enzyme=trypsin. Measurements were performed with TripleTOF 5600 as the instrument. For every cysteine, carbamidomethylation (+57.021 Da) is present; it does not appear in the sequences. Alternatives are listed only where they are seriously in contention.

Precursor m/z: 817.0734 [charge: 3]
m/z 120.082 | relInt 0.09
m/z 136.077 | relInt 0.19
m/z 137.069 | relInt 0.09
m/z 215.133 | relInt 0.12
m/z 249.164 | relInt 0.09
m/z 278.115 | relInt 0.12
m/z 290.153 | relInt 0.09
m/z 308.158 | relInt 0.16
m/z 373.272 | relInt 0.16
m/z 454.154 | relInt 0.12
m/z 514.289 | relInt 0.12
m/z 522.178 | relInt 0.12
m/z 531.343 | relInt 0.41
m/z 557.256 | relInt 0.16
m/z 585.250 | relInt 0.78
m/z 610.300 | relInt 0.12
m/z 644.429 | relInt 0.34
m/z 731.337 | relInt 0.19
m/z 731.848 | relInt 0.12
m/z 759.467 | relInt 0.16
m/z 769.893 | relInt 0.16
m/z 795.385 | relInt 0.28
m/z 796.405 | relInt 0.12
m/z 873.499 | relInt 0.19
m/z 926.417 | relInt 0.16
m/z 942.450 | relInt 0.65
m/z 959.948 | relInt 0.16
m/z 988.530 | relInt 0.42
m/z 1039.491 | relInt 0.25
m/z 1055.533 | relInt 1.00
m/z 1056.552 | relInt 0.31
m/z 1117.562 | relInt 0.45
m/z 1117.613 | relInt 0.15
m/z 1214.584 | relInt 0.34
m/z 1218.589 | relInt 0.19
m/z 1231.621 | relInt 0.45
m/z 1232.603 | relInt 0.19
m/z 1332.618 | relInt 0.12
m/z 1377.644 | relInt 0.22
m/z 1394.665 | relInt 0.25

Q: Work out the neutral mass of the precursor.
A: 2448.198 Da, calculated as (m/z − 1.00728) × 3.

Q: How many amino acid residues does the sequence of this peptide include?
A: 21 residues in total.

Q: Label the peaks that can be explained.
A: y3 = 373.272 | y5 = 531.343 | y6 = 644.429 | y7 = 759.467 | y8 = 873.499 | y9 = 988.530 | y10 = 1117.562 | y11 = 1231.621 | y12 = 1394.665 | b5 = 585.250 | b7 = 795.385 | b8 = 942.450 | b9 = 1055.533 | b10 = 1218.589 | b11 = 1332.618 | b12^2 = 731.337 | b16^2 = 959.948 | y11-NH3 = 1214.584 | y12-NH3 = 1377.644 | b4-H2O = 454.154 | int YN = 278.115 | int YNED = 522.178 | F immonium = 120.082 | Y immonium = 136.077 | b12^2+i = 731.848 | b9+i = 1056.552

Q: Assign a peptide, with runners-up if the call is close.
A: SCSHIPLFIYNEDNDIGTIIK (0.99)

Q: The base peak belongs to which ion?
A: m/z 1055.533 is due to b9, that is, the first 9 residues (SCSHIPLFI), charge 1+.

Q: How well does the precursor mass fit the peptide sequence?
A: The calculated m/z comes out at 817.0738, for an error of -0.5 ppm.

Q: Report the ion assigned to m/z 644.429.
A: The ion y6 gives the peak at m/z 644.429; it corresponds to the last 6 residues (IGTIIK), charge 1+.